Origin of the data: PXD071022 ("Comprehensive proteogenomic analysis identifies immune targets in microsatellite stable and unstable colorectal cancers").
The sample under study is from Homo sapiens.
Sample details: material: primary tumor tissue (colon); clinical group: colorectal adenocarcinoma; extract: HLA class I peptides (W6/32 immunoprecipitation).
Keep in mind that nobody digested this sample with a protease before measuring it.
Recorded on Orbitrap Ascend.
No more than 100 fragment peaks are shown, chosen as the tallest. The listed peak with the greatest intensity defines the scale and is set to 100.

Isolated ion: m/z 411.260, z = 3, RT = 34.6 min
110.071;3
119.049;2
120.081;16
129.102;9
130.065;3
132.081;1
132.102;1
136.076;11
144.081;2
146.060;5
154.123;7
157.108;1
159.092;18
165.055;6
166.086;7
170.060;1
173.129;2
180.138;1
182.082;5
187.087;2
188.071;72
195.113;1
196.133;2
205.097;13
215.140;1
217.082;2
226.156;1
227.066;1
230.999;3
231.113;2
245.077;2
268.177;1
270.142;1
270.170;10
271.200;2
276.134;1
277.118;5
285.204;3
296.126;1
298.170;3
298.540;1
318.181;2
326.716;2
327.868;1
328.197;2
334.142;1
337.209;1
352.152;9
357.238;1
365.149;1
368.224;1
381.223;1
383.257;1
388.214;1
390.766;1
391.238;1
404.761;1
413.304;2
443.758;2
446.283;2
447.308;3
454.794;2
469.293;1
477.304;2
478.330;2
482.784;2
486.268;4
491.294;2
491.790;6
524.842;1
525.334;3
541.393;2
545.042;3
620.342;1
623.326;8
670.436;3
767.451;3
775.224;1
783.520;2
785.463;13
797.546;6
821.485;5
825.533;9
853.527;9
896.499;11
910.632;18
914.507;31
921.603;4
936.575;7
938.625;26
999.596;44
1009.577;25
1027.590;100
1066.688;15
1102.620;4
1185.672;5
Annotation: 166.09 [y1] | 129.10 [b2^2] | 413.30 [b3] | 541.39 [b4] | 271.20 [b4^2] | 825.53 [b7] | 938.63 [b8] | 1066.69 [b9] | 276.13 [y2-H2O] | 277.12 [y2-NH3] | 404.76 [b7-NH3^2] | 921.60 [b8-NH3] | 524.84 [b9-H2O^2] | 525.33 [b9-NH3^2] | 797.55 [a7] | 910.63 [a8] | 120.08 [immonium F]
First choice: KKRKGQVIQF
Reliability: 0.99
Explained intensity: 20%
Bond coverage: 6 of 9
Precursor neutral mass: 1230.758 Da